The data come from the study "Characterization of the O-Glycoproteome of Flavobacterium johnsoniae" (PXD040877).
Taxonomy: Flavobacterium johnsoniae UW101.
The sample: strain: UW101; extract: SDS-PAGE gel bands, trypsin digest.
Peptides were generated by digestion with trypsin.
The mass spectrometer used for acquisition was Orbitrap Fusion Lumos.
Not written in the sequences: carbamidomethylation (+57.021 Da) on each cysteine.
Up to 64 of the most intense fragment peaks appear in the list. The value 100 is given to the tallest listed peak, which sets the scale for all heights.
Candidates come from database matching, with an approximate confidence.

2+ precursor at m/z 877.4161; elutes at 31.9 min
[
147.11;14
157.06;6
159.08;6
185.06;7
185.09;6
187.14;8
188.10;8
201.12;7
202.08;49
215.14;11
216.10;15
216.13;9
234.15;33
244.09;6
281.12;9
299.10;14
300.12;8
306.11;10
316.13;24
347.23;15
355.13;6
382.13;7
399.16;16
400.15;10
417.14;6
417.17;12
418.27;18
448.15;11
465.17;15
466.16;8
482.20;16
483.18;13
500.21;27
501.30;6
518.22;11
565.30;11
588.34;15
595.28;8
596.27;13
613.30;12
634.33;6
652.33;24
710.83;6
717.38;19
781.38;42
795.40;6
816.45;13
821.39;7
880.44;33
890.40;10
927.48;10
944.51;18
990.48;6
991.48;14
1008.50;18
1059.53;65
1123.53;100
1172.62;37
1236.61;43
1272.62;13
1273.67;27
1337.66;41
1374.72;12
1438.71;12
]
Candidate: SNNTTIDQVESM(+15.99)ALSK, probability 99%
Modified residues: oxidation on M12
Chemical formula: C70H120N20O30S
Error: -1.3 ppm
Bonds covered: 14 of 15
Taxon: Flavobacterium johnsoniae
Order not fixed by the main ion series: S1-N2
Peak identities: 147.11 -> y1; 234.15 -> y2; 347.23 -> y3; 418.27 -> y4; 565.30 -> y5; 652.33 -> y6; 781.38 -> y7; 880.44 -> y8; 1008.50 -> y9; 1123.53 -> y10; 1236.61 -> y11; 1337.66 -> y12; 1438.71 -> y13; 202.08 -> b2; 316.13 -> b3; 417.17 -> b4; 518.22 -> b5; 216.13 -> y2-18; 501.30 -> y5-64; 588.34 -> y6-64; 717.38 -> y7-64; 816.45 -> y8-64; 944.51 -> y9-64; 990.48 -> y9-18; 991.48 -> y9-17; 1059.53 -> y10-64; 1172.62 -> y11-64; 1273.67 -> y12-64; 1374.72 -> y13-64; 185.06 -> b2-17; 299.10 -> b3-17; 399.16 -> b4-18; 400.15 -> b4-17; 500.21 -> b5-18; 613.30 -> b6-18; 187.14 -> int. TI-28; 188.10 -> int. NT-28; 201.12 -> int. LS; 215.14 -> int. TI; 216.10 -> int. NT; 244.09 -> int. DQ; 306.11 -> int. SM(+15.99)A